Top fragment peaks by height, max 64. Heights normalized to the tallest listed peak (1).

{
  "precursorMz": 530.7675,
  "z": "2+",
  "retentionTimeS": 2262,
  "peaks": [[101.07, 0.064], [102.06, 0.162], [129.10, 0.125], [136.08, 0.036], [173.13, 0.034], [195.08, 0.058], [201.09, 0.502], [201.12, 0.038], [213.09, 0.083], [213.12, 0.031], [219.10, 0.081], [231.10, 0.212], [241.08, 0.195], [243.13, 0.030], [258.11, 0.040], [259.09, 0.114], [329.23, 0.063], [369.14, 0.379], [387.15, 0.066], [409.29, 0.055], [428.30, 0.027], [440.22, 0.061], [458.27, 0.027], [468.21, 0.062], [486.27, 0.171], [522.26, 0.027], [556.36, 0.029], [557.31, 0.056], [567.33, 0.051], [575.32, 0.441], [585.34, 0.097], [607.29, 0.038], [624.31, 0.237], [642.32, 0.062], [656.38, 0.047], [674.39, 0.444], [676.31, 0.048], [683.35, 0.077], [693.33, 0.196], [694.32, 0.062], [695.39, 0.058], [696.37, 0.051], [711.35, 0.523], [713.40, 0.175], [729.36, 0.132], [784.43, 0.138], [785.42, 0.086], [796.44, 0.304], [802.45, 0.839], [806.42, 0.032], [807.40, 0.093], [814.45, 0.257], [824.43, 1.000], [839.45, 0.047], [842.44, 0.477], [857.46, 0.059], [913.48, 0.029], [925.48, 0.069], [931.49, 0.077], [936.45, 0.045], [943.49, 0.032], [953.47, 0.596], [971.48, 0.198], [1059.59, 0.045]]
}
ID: EEQVRSLEA, high, 99%
PTMs: none; Calculated monoisotopic mass: 1059.5197 Da; Precursor error: +0.7 ppm; Intensity explained: 78%; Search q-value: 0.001; Protein: Transcription factor AP-4 (TFAP4, Q01664); Position in protein: 173-181; Measured neutral mass: 1059.520 Da; Order taken from the database: none
What each peak is: 101.07 [Q immonium], 102.06 [a1], 173.13 [int(SL-28)], 201.09 [y2-18], 201.12 [int(SL)], 219.10 [y2], 231.10 [a2], 241.08 [b2-18], 243.13 [int(LE)], 258.11 [int(EQ)], 259.09 [b2], 369.14 [b3-18], 387.15 [b3], 468.21 [b4-18], 486.27 [int(RSLE)], 557.31 [y5-18], 575.32 [y5], 624.31 [b5-18], 642.32 [b5], 656.38 [y6-18], 674.39 [y6], 711.35 [b6-18], 729.36 [b6], 784.43 [y7-18], 785.42 [y7-17], 802.45 [y7], 814.45 [a7], 824.43 [b7-18], 842.44 [b7], 913.48 [y8-18], 931.49 [y8], 943.49 [a8], 953.47 [b8-18], 971.48 [b8]

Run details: Organism of origin: Homo sapiens. No protease was added before measurement. Recorded on Orbitrap Fusion Lumos.